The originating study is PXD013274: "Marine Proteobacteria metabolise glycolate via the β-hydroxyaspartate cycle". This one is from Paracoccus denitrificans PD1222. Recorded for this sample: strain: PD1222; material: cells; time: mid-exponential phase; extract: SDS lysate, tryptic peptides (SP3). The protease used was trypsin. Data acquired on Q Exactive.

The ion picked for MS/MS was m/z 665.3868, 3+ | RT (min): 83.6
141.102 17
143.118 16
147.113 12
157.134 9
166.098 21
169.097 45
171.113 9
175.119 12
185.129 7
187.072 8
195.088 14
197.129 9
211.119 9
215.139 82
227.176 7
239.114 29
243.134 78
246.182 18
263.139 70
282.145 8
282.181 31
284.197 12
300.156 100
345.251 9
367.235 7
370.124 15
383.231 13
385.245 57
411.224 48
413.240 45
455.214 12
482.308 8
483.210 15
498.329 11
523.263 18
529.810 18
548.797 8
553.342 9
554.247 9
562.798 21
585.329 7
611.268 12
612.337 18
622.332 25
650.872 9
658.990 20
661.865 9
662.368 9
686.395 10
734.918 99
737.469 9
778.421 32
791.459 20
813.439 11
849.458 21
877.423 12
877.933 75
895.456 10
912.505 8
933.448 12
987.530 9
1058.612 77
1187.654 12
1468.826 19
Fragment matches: 147.11 y1 +K, 246.18 y2 +V, 345.25 y3 +V, 482.31 y4 +H, 553.34 y5 +A, 737.47 y7 +AL, 1058.61 y10 +PSH, 529.81 y10++, 1187.65 y11 +E, 650.87 y12++ +L, 686.40 y13++ +A, 1468.83 y14 +P, 734.92 y14++, 791.46 y15++ +I, 243.13 b2 +LE, 300.16 b3 +G, 413.24 b4 +I, 585.33 y11-H2O++, 282.15 b3-H2O, 215.14 a2, 385.25 a4, 141.10 int. PA-CO, 143.12 int. GI-CO, 157.13 int. AL-CO, 169.10 int. PA, 171.11 int. GI, 185.13 int. AL, 187.07 int. EG, 227.18 int. II, 282.18 int. IPA, 284.20 int. GII, 411.22 int. PALE
Best candidate: LEGIIPALEPSHALAHVVK
Confidence: 99%
Modifications: none; Chemical formula: C92H152N24O25; Explained intensity: 61%; Backbone bonds with an ion: 14 of 18; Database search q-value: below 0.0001; Species: Paracoccus denitrificans; Precursor neutral mass: 1993.139 Da